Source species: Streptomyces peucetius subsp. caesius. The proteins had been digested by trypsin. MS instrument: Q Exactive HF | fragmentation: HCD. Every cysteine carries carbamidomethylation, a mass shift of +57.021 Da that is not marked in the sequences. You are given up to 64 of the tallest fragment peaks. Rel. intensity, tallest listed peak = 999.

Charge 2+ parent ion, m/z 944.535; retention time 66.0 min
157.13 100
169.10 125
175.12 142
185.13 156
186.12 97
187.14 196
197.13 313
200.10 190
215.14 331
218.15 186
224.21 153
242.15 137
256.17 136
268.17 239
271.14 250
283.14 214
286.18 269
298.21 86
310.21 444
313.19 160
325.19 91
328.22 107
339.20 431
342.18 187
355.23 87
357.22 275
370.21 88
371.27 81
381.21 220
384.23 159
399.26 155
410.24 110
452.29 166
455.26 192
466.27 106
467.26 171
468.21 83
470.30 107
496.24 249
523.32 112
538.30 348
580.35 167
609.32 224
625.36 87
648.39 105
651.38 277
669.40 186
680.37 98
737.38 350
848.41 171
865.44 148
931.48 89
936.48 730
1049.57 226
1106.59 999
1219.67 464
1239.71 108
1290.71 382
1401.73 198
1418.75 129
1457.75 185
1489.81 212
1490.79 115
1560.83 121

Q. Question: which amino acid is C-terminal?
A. Lysine, K.

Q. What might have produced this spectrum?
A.
* ITIAAQALGIAQGALDYAK 99%

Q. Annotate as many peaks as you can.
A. y11 at 1106.59, y9 at 936.48, y12 at 1219.67, b3-H2O at 310.21, y13 at 1290.71, y7 at 737.38, b2 at 215.14, b2-H2O at 197.13, b7-H2O at 651.38, int. TIAA at 357.22, int. TIA at 286.18, int. AAQ at 271.14, y4 at 496.24, int. TIA-H2O at 268.17, y10 at 1049.57, y5 at 609.32, y3 at 381.21, y15 at 1489.81, y14-NH3 at 1401.73, a2 at 187.14, int. AQ at 200.10, int. AAQA at 342.18, b7 at 669.40, y2 at 218.15, y8-NH3 at 848.41, b6-H2O at 580.35, b5-H2O at 452.29, int. QAL at 313.19, int. IAAQ at 384.23, int. IA at 185.13, b4 at 399.26, y8 at 865.44, int. ALG at 242.15, int. IAA at 256.17, y14 at 1418.75, y16 at 1560.83, b3 at 328.22, b5 at 470.30, int. IA-CO at 157.13, y6 at 680.37, int. QALG at 370.21, int. ALGI at 355.23, a4 at 371.27

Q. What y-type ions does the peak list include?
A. y2, y3, y4, y5, y6, y7, y8, y9, y10, y11, y12, y13, y14, y15 and y16.

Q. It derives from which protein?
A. Acyl-CoA dehydrogenase (OGH68_13950, A0ABY6I660), residues 250 to 268.

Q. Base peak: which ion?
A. The peak at m/z 1106.59 is y11: the last 11 residues (GIAQGALDYAK), charge 1+.